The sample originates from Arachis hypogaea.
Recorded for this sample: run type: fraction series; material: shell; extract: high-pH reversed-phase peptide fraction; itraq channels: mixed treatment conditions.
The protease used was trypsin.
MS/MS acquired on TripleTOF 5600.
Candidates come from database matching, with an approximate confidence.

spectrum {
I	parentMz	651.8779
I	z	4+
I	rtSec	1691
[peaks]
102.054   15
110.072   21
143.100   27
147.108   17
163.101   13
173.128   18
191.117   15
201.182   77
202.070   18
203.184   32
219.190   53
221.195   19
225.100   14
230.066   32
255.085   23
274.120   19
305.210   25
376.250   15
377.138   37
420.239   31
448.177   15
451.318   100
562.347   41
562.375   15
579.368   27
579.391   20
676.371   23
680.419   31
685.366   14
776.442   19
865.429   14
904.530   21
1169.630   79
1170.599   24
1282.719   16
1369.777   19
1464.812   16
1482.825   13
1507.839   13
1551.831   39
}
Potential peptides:
1) [+304.2054]-DSK[+304.2054]DDISLSITELQK[+304.2054] (99%)
Modified residues: an iTRAQ 8-plex tag on the N-terminus, an iTRAQ 8-plex tag on K3 and an iTRAQ 8-plex tag on K15
Theoretical neutral mass: 2603.4786 Da
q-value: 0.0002
From protein: ATP synthase subunit gamma (Ahy_A10g047851, A0A445B3M2)
Protein positions: 156-170
Species: Arachis hypogaea
Neutral mass: 2603.482 Da
Matched peaks: 451.318 [y1], 579.368 [y2], 420.239 [b1], 1169.630 [b5], 1282.719 [b6], 685.366 [b7 2+], 1482.825 [b8], 562.347 [y2-NH3], 904.530 [y5-H2O], 676.371 [b7-H2O 2+], 1464.812 [b8-H2O], 1551.831 [b9-H2O], 776.442 [b9-H2O 2+], 102.054 [immonium E], 305.210 [intact tag]